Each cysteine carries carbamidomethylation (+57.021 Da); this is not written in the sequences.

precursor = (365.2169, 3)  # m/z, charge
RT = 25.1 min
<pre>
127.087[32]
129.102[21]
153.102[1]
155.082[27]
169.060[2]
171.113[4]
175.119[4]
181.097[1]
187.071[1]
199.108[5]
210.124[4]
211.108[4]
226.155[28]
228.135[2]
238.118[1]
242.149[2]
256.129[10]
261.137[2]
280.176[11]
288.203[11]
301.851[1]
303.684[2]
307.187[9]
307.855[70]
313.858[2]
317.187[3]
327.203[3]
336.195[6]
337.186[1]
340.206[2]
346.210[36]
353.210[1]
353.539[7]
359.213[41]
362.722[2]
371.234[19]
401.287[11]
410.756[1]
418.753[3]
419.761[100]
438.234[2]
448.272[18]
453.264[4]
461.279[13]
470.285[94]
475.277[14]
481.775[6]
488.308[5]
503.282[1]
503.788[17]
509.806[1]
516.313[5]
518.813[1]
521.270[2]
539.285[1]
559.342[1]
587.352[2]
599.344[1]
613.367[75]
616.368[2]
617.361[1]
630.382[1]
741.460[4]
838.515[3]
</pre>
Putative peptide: GPTPKPDLLR
P(correct): 99%
Modifications: none
Calculated mass: 1092.6291 Da
Intensity explained: 73%
Cleavages seen: 9 of 9
Stretches of unproven order: none
Fragment annotation: 419.761: y7++, 470.285: y8++, 613.367: y5+, 359.213: precursor-H2O+++, 346.210: y9+++, 127.087: a2+, 226.155: internal PK, 155.082: b2+, 371.234: y6++, 461.279: y8-H2O++, 401.287: y3+, 280.176: y7+++, 288.203: y2+, 256.129: b3+, 307.187: y5++, 199.108: internal PT, 516.313: y4+, 171.113: internal PT-CO, 741.460: y6+, 175.119: y1+, 838.515: y7+, 327.203: internal TPK, 228.135: a3+, 362.722: y6-NH3++, 313.858: y8+++, 438.234: internal PKPD, 181.097: internal PT-H2O, 238.118: b3-H2O+, 518.813: y9++, 410.756: y7-H2O++, 509.806: y9-H2O++

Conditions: Experimental condition: run type: standard. The peptide ions were fragmented by HCD. Source: synthetic peptides.